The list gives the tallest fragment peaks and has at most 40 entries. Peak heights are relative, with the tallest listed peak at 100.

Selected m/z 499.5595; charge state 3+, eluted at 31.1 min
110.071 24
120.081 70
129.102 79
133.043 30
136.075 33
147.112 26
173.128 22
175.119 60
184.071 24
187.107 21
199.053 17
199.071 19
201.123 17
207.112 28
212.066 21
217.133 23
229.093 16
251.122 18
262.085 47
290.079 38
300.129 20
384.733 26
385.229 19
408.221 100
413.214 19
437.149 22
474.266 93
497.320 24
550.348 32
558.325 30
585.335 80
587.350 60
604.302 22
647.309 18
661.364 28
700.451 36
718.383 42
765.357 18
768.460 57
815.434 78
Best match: C[Carbamidomethyl]EFMNPGGSVKDR 0.99
PTMs: carbamidomethylation on C1; Error: +1.3 ppm; Explained intensity: 37%; From protein: Cystathionine beta-synthase (100115316, A0A7M7GAW2); Species: Nasonia vitripennis; Neutral mass: 1495.657 Da; Residues whose order the peaks leave open: C1-E2, M4-N5, G8-D12
Matched peaks: 120.081 immonium F, 133.043 a1, 175.119 y1, 262.085 a2, 290.079 b2, 408.221 y8 2+, 437.149 b3, 604.302 y11 2+, 661.364 y6, 718.383 y7, 815.434 y8
Probable co-eluting peptide: GGGQIIPTTR, 2+, precursor 500.28. Ions: 300.129 b4, 413.214 b5, 474.266 y4, 587.350 y5

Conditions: Taxon: Nasonia vitripennis. The peptides come from proteins digested with trypsin. Spectra from Q Exactive HF.